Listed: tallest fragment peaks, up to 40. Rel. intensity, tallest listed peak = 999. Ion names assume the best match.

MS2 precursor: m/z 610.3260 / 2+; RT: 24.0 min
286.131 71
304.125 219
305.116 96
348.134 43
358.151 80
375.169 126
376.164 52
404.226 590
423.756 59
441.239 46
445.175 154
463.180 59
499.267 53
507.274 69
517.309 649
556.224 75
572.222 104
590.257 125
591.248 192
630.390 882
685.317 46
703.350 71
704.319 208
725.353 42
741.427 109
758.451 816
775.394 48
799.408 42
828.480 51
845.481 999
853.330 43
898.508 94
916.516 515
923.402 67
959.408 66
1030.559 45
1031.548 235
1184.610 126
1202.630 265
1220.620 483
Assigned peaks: y(3) (404.226), y(4) (517.309), y(5) (630.390), y(6) (758.451), y(7) (845.481), y(8) (916.516), y(9) (1030.559), b(2) (304.125), b(3) (375.169), b(5) (590.257), b(6) (703.350), y(6)-17 (741.427), y(8)-18 (898.508), y(9)-17^2 (507.274), b(4)-17 (445.175), b(6)-18 (685.317), b(7)-17 (799.408)
Peptide: (+42.01)-FNASQLITQR
Estimated probability: 0.85
Alternatives: another sequence or form (0.15)
Mods: acetylation on the N-terminus; Formula: C53H86N16O17; Error: +1.4 ppm; Bonds covered: 7 of 9; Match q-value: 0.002; Observed mass: 1218.637 Da

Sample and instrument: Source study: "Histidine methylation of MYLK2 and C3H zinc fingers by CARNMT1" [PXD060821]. The study covers Caenorhabditis elegans and Homo sapiens. Acetone-precipitated or gel-excised proteins, reduced/alkylated, trypsin or Lys-C digested, ZipTip C18 cleanup; nanoElute C18 Aurora column, 30 min gradient, timsTOF Pro DDA top 10. The sample: strain: Flp-In T-REx 293 (HEK293-derived). Enzyme used for proteolysis: trypsin. Acquisition was done on timsTOF Pro.